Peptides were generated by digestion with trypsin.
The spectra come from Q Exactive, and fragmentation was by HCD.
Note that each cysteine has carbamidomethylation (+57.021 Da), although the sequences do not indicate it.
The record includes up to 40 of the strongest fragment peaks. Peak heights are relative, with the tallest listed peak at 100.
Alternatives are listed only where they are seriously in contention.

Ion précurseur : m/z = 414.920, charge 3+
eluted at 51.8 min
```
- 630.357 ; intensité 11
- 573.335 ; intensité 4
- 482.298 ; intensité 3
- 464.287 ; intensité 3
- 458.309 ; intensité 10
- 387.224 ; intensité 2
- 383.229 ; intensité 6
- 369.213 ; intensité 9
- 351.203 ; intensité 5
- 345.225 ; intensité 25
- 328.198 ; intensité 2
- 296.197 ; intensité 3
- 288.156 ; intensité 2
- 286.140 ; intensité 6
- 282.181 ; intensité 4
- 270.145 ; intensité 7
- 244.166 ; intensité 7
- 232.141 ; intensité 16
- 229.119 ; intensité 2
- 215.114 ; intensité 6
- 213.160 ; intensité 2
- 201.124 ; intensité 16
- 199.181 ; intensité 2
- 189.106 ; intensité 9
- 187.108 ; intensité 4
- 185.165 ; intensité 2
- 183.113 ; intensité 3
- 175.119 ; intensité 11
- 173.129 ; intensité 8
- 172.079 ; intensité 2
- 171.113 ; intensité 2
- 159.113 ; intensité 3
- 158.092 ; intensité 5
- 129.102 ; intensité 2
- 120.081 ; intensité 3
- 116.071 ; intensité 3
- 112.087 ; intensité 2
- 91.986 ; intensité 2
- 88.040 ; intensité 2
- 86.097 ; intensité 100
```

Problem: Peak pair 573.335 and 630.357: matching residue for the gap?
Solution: The residue mass of glycine (G) is 57.021, which matches the gap of 57.022.

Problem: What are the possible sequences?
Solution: ISLSVLGDILGR
Confidence: very strong, 99%

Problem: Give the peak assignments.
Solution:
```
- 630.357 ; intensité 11 y6
- 573.335 ; intensité 4 y5
- 482.298 ; intensité 3 b5-18
- 464.287 ; intensité 3 ?
- 458.309 ; intensité 10 y4
- 387.224 ; intensité 2 int. SLSV
- 383.229 ; intensité 6 b4-18
- 369.213 ; intensité 9 ?
- 351.203 ; intensité 5 ?
- 345.225 ; intensité 25 y3
- 328.198 ; intensité 2 y3-17
- 296.197 ; intensité 3 b3-18
- 288.156 ; intensité 2 int. SLS
- 286.140 ; intensité 6 int. LGD
- 282.181 ; intensité 4 ?
- 270.145 ; intensité 7 int. SLS-18
- 244.166 ; intensité 7 ?
- 232.141 ; intensité 16 y2
- 229.119 ; intensité 2 int. DI
- 215.114 ; intensité 6 y2-17
- 213.160 ; intensité 2 int. VL
- 201.124 ; intensité 16 b2
- 199.181 ; intensité 2 ?
- 189.106 ; intensité 9 ?
- 187.108 ; intensité 4 int. SV
- 185.165 ; intensité 2 int. VL-28
- 183.113 ; intensité 3 b2-18
- 175.119 ; intensité 11 y1
- 173.129 ; intensité 8 a2
- 172.079 ; intensité 2 ?
- 171.113 ; intensité 2 int. LG
- 159.113 ; intensité 3 int. SV-28
- 158.092 ; intensité 5 y1-17
- 129.102 ; intensité 2 ?
- 120.081 ; intensité 3 ?
- 116.071 ; intensité 3 ?
- 112.087 ; intensité 2 Imm-R-17
- 91.986 ; intensité 2 ?
- 88.040 ; intensité 2 Imm-D
- 86.097 ; intensité 100 Imm-L/I
```

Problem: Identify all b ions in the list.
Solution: b2.